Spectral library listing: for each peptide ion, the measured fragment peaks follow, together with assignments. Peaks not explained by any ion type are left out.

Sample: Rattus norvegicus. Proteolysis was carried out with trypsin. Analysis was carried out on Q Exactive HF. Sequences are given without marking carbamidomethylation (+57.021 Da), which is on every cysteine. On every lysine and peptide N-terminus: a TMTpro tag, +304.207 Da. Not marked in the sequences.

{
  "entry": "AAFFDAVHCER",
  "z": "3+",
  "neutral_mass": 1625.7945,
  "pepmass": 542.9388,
  "msms": [[110.071, 87, "imm H"], [120.081, 100, "imm F"], [175.119, 24, "y1"], [305.215, 58, "intact tag"], [348.257, 25, "a1"], [447.289, 44, "b2"], [464.193, 25, "y3"], [594.357, 50, "b3"], [601.252, 75, "y4"], [771.357, 24, "y6"], [856.455, 34, "b5"], [886.384, 26, "y7"]]
}
Posterior probability: 0.99

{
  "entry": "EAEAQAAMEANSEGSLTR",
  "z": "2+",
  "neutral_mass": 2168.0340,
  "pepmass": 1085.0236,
  "msms": [[175.119, 3, "y1"], [305.215, 1, "intact tag"], [406.262, 1, "a1"], [434.257, 8, "b1"], [505.294, 3, "b2"], [533.304, 6, "y5"], [606.342, 1, "a3"], [634.337, 7, "b3"], [705.374, 5, "b4"], [749.380, 2, "y7"], [805.438, 1, "a5"], [833.432, 7, "b5"], [863.422, 2, "y8"], [904.470, 6, "b6"], [934.459, 7, "y9"], [975.507, 7, "b7"], [1063.504, 4, "y10"], [1106.548, 3, "b8"], [1194.542, 5, "y11"], [1235.590, 4, "b9"], [1265.579, 7, "y12"], [1306.627, 2, "b10"], [1336.617, 7, "y13"], [1464.676, 5, "y14"], [1535.712, 8, "y15"], [1664.755, 4, "y16"], [1735.792, 7, "y17"], [2169.040, 100, "precursor"]]
}
Posterior probability: 0.99